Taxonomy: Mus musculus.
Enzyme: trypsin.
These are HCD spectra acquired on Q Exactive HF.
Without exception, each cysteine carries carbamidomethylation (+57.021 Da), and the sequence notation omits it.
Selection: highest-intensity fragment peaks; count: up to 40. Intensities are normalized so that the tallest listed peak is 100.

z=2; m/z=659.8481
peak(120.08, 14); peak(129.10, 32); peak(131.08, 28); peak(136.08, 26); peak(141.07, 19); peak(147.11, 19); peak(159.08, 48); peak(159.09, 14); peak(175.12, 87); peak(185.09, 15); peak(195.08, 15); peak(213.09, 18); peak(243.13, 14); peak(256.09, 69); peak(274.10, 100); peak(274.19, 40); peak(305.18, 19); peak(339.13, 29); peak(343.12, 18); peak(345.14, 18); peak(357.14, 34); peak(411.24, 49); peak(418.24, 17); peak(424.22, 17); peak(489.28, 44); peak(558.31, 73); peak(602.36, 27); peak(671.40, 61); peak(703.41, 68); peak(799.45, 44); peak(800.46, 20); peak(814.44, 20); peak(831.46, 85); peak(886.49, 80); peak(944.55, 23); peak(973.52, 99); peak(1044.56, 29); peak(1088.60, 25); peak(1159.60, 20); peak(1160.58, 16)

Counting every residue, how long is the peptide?
Number of residues: 13.

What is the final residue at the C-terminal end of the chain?
Arginine, symbol R.

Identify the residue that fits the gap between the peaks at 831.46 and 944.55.
That is a gap of 113.09, so it matches leucine or isoleucine (L/I) (residue mass 113.08).

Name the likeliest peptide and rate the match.
ETGSIQTIAATAR - 99%

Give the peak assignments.
175.12  y1
213.09  b2-H2O
357.14  b4-H2O
418.24  y4
489.28  y5
602.36  y6
703.41  y7
814.44  y8-NH3
831.46  y8
944.55  y9
1088.60  y11
Likely co-fragmented peptide: ASDASSQLFHVR [z=2] - b2 159.08, b3 274.10, y2 274.19, b4 345.14, y3 411.24, y4 558.31, y5 671.40, y6 799.45, y7 886.49, y8 973.52, y9 1044.56